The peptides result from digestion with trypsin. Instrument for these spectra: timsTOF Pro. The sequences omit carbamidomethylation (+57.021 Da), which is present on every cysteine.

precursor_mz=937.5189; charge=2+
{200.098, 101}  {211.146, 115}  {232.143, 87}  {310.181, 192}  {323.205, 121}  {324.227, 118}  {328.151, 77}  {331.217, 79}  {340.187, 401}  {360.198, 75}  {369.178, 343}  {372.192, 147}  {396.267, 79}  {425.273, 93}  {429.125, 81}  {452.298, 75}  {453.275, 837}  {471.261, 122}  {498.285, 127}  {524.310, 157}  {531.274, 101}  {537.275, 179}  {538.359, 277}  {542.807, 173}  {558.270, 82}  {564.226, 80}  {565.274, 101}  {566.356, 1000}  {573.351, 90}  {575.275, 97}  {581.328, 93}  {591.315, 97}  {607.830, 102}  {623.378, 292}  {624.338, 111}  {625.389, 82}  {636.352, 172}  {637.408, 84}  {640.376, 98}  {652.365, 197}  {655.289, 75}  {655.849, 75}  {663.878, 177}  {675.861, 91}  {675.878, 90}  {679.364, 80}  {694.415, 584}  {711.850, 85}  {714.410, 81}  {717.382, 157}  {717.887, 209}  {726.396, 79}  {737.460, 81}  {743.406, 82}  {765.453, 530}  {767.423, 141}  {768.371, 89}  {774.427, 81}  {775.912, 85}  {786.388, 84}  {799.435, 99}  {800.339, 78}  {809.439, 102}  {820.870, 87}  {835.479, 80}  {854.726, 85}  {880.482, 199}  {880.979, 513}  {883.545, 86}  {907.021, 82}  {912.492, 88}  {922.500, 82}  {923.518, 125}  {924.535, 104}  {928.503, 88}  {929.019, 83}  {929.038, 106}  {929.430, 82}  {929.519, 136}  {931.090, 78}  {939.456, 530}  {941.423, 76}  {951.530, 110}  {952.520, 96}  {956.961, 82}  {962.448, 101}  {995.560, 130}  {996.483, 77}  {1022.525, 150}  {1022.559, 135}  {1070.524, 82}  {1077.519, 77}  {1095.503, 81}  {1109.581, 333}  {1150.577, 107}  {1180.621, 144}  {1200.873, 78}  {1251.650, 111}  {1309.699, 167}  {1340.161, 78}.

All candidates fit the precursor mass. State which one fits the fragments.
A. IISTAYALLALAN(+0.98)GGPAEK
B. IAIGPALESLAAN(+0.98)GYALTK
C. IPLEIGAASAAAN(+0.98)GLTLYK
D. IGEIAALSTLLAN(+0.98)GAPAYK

Pick C, IPLEIGAASAAAN(+0.98)GLTLYK. Tally of matched b and y ions: 1 for A, 5 for B, 19 for C and 2 for D.

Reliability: high
What each peak is:
* 211.146 = b2
* 310.181 = y2
* 324.227 = b3
* 340.187 = internal PLE
* 453.275 = b4
* 524.310 = y4
* 538.359 = a5
* 566.356 = b5
* 581.328 = internal PLEIGA
* 623.378 = b6
* 694.415 = b7
* 737.460 = a8
* 765.453 = b8
* 775.912 = y16 2+
* 809.439 = y7
* 880.482 = y8
* 880.979 = y18 2+
* 923.518 = b10
* 928.503 = prec-H2O 2+
* 929.019 = prec-NH3 2+
* 929.519 = prec-NH3 2+ 13C
* 951.530 = y9
* 1022.559 = y10
* 1109.581 = y11
* 1180.621 = b13
* 1251.650 = y13